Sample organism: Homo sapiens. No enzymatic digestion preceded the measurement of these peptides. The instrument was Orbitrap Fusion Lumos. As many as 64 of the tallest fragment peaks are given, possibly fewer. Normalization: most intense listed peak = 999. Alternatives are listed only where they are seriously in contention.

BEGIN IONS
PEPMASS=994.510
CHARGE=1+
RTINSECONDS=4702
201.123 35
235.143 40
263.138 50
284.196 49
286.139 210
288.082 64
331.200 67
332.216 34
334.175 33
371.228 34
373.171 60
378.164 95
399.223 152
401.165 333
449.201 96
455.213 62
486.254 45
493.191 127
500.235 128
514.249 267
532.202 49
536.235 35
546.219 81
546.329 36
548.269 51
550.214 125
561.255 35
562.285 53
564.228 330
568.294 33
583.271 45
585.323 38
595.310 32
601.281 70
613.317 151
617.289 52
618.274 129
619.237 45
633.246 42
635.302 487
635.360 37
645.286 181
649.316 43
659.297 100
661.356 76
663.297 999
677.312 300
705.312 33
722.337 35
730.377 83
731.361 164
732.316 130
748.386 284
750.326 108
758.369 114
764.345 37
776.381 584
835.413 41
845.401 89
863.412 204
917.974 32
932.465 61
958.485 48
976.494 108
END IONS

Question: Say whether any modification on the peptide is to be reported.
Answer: The answer is no.

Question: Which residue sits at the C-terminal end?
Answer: That is leucine or isoleucine (L/I).

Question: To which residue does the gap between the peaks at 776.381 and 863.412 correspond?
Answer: Spacing 87.031 -> serine (S), residue mass 87.032.

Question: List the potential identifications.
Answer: YVDDGLISL (99%)

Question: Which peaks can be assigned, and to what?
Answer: b6 = 663.297, b7 = 776.381, a6 = 635.302, int DDGL = 401.165, a7 = 748.386, int DGL = 286.139, b8 = 863.412, b6-H2O = 645.286, int DGLI = 399.223, b4 = 493.191, b5 = 550.214, b7-H2O = 758.369, precursor-H2O = 976.494, b3 = 378.164, b8-H2O = 845.401, int DDG = 288.082, b2 = 263.138, b5-H2O = 532.202, int GLI = 284.196, a8 = 835.413, a2 = 235.143, y2-H2O = 201.123, int GLIS = 371.228, y3 = 332.216